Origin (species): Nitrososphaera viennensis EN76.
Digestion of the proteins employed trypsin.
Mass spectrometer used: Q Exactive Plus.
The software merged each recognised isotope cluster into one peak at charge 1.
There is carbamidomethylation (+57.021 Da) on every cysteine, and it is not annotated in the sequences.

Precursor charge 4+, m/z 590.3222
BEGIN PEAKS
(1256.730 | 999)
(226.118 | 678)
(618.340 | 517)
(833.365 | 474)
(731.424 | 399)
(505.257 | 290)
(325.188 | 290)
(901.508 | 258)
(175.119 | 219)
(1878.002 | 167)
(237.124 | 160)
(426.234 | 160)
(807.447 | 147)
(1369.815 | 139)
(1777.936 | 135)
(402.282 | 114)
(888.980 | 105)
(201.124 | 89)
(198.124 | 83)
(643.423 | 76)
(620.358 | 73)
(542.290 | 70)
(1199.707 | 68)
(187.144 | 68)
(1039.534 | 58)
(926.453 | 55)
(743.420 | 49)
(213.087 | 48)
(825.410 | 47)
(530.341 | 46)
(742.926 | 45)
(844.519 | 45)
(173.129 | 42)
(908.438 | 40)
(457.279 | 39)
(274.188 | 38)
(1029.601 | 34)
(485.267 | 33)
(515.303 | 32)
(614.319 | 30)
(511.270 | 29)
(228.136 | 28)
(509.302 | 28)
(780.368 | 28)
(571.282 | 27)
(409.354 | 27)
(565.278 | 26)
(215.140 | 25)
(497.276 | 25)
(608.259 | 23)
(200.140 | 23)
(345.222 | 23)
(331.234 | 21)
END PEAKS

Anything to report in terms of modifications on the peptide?
The answer is no.

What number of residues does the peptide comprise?
21 residues long.

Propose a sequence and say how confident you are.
{"GVPQVTYEDIGGLKEEIQKVR": "very high"}

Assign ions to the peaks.
175.119 -> y1; 228.136 -> int IGG; 274.188 -> y2; 325.188 -> int VPQ; 402.282 -> y3; 426.234 -> int PQVT; 457.279 -> y12^3+; 515.303 -> y8^2+; 530.341 -> y4; 620.358 -> y11-NH3^2+; 643.423 -> y5; 742.926 -> y13^2+; 807.447 -> y14^2+; 888.980 -> y15^2+; 901.508 -> y7; 1029.601 -> y8; 1199.707 -> y10; 1256.730 -> y11; 1369.815 -> y12; 1878.002 -> y16

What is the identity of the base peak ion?
The peak at m/z 1256.730 is y11: the last 11 residues (GGLKEEIQKVR), charge 1+.

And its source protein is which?
AAA family ATPase, CDC48 subfamily protein (cdc48-6, A0A060HU21), residues 170 to 190.

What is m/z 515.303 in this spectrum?
The peak at m/z 515.303 is assigned to y8^2+, which represents the last 8 residues (KEEIQKVR), charge 2+.

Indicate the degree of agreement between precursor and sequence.
Referenced to the computed m/z of 590.3220, the error is +0.3 ppm.